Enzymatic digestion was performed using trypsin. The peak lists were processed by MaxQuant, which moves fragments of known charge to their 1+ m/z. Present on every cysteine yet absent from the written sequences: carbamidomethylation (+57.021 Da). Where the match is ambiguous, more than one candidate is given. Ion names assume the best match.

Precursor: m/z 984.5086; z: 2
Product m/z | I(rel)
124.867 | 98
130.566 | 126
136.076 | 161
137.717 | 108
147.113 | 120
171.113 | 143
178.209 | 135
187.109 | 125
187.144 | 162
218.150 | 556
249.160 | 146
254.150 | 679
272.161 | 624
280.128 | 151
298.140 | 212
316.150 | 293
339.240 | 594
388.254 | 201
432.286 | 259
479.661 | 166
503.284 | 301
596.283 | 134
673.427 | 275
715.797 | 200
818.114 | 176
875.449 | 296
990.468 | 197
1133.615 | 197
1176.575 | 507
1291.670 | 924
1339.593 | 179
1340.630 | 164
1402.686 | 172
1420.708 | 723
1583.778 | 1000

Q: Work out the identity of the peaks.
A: 147.113: y1 +K, 218.150: y2 +A, 432.286: y4 +TI, 673.427: y6 +LQ, 1133.615: y10, 1291.670: y12 +GT, 1420.708: y13 +E, 1583.778: y14 +Y, 171.113: b2 +IG, 272.161: b3 +T, 1402.686: y13-H2O, 254.150: b3-H2O, 136.076: Y immonium

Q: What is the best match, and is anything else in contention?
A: IGTIYEGTSNMQLQTIAK
Est. probability: 99%

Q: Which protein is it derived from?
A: Short/branched chain specific acyl-CoA dehydrogenase, mitochondrial (LOC118276297, A0A2H1WIL0, Spodoptera frugiperda), residues 393 to 410; the same sequence is also encoded elsewhere (other genes: 1).